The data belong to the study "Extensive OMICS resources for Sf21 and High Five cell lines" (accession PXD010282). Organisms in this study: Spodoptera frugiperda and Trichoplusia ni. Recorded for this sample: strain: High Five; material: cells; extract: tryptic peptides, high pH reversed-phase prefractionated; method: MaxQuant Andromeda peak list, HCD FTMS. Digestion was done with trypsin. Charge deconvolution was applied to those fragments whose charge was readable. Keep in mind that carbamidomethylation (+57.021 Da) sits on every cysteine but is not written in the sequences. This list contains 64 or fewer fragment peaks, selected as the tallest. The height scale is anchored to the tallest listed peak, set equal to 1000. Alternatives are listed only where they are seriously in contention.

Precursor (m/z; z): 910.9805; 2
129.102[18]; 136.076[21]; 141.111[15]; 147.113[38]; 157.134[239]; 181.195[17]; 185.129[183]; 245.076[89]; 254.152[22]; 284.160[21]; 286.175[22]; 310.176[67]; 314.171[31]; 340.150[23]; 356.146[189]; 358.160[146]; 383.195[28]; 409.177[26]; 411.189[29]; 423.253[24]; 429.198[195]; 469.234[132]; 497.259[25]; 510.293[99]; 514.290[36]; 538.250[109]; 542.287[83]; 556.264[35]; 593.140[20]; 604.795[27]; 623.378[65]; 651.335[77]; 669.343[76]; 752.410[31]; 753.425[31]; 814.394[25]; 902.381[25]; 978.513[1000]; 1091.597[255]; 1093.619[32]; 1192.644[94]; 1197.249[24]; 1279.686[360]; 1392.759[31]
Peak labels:
- y1+ +K, 147.113
- y2+ +Y, 310.176
- y4+ +SL, 510.293
- y5+ +L, 623.378
- y8+ +PEE, 978.513
- y9+ +L, 1091.597
- y10+ +T, 1192.644
- y11+ +S, 1279.686
- y12+ +L, 1392.759
- b2+ +AL, 185.129
- b3+ +E, 314.171
- b4+ +D, 429.198
- b5+ +L, 542.287
- y1-H2O+, 129.102
- b4-H2O+, 411.189
- a2+, 157.134
- a3+, 286.175
- a5+, 514.290
- internal-ED, 245.076
- internal-LED-H2O, 340.150
- internal-PEE, 356.146
- internal-LED, 358.160
- internal-PEELS, 556.264
- internal-PEELSL, 669.343
- imm(Y), 136.076
Likeliest peptide: ALEDLSTLPEELSLYK (0.99)
Mods: none; Formula: C82H133N17O29; Calculated mass: 1819.9455 Da; Mass error: +0.5 ppm; Explained intensity: 83%; Bonds covered: 11 of 15; From protein: Speckle targeted PIP5K1A-regulated poly(A) polymerase isoform X1 (LOC113495983, A0A7E5VR24); Protein's organism: Trichoplusia ni; Measured neutral mass: 1819.946 Da; Order not fixed by the main ion series: A1-L2, P9-E11, S13-L14